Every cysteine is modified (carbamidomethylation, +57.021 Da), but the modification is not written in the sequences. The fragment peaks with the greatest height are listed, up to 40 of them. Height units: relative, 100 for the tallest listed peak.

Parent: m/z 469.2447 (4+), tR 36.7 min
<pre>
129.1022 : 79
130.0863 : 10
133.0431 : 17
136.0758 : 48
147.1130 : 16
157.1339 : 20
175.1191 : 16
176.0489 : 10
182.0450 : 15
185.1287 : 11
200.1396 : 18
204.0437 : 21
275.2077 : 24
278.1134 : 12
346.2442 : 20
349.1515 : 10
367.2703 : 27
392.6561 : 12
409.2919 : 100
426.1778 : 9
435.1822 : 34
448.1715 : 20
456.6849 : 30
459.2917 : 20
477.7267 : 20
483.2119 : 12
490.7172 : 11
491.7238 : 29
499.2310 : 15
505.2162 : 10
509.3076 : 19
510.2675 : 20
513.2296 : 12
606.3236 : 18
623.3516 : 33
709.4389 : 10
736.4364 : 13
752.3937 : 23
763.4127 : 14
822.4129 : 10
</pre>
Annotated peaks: 147.1130 y(1), 275.2077 y(2), 346.2442 y(3), 509.3076 y(4), 623.3516 y(5), 736.4364 y(6), 204.0437 b(1), 392.6561 b(6) 2+, 456.6849 b(7) 2+, 513.2296 b(8) 2+, 129.1022 y(1)-H2O, 130.0863 y(1)-NH3, 606.3236 y(5)-NH3, 448.1715 b(7)-NH3 2+, 176.0489 a(1), 349.1515 internal-NYA, 133.0431 imm C(cam), 136.0758 imm Y
Hits:
1. [+43.0058]-CKAEHDQLLLNYAKK, secure, 99%
Elemental formula: C81H132N24O25S | Calculated mass: 1872.9516 Da | Explained intensity: 47% | Order taken from the database: K2-D6

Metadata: Sample organism: Homo sapiens. Recorded for this sample: clinical group: histologically normal; time: fetal; material: ovary; extract: basic reversed-phase peptide fractionation; method: basic reversed-phase fractionation, LTQ Orbitrap Elite; fraction: 07. The digestion used trypsin. Fragmented using HCD.